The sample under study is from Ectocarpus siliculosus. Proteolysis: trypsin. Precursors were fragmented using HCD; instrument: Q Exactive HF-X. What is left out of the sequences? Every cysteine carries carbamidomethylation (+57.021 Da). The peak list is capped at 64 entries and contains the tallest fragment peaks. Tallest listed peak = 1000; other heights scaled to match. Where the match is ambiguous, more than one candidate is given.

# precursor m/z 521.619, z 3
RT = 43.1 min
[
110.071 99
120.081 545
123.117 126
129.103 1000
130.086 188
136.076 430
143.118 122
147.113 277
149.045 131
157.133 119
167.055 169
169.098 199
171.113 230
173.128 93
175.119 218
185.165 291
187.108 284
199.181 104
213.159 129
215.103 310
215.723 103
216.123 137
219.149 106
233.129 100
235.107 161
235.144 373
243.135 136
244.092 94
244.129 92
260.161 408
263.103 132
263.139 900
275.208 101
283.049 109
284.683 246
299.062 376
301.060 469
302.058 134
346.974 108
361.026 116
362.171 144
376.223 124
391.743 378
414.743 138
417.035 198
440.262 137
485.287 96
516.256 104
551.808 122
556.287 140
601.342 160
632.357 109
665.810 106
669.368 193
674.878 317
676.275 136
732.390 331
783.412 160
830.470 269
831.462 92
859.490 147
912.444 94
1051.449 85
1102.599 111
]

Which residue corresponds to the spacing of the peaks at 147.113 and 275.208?
Spacing 128.095 -> lysine (K), residue mass 128.095.

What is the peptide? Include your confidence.
VDFVDKQVDELKK [almost certain, 99%]

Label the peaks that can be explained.
120.081: imm F | 129.103: y1-H2O | 130.086: y1-NH3 | 147.113: y1 | 187.108: a2 | 215.103: b2 | 275.208: y2 | 362.171: b3 | 485.287: y8-H2O++ | 551.808: y9++ | 601.342: y10++ | 632.357: y5 | 674.878: y11++ | 732.390: y12++ | 859.490: y7 | 1102.599: y9